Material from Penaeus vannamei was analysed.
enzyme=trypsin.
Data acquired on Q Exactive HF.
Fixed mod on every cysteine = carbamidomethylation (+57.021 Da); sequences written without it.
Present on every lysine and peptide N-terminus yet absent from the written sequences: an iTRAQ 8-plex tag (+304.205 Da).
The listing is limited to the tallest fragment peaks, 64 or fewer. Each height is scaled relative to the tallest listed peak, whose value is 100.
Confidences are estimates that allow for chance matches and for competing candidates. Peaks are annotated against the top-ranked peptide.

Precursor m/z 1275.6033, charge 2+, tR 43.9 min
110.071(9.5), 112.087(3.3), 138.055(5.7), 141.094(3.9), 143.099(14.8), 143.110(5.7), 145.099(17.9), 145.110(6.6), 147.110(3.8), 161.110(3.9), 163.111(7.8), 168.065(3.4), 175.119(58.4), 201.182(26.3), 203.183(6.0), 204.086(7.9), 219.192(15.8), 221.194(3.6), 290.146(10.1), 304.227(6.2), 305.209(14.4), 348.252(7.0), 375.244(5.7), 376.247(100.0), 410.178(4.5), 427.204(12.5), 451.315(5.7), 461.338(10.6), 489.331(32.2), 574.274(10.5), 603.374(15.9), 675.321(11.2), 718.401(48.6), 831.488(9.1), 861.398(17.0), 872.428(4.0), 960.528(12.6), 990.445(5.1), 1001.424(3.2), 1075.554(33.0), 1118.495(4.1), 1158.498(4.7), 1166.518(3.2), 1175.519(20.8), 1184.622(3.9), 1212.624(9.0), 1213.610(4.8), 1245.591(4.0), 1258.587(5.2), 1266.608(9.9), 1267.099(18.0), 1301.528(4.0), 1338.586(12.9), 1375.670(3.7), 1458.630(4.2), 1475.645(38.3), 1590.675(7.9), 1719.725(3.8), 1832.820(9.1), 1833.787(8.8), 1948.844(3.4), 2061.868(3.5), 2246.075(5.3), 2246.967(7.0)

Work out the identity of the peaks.
y1 +R 175.12, y2 +D 290.15, y3 +H 427.20, y4 +F 574.27, y5 +T 675.32, y6 +W 861.40, y7 +E 990.45, y8 +Q 1118.50, y9 +G 1175.52, y10 +Y 1338.59, y11 +H 1475.65, y12 +D 1590.68, y13 +E 1719.73, y14 +L 1832.82, y16 +ND 2061.87, b1 +A 376.25, b2 +I 489.33, b3 +N 603.37, b4 +D 718.40, b5 +L 831.49, b6 +E 960.53, b7 +D 1075.55, b8 +H 1212.62, b9 +Y 1375.67, y3-NH3 410.18, y9-NH3 1158.50, y11-NH3 1458.63, a1 348.25, a2 461.34, a8 1184.62, prec-H2O++ 1266.61, prec-NH3++ 1267.10, H immonium 110.07, R-NH3 immonium 112.09

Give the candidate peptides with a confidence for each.
AINDLEDHYGQEWTFHDR
Assignment confidence: 99%

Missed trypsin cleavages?
No missed sites.

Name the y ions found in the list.
y1, y2, y3, y4, y5, y6, y7, y8, y9, y10, y11, y12, y13, y14 and y16.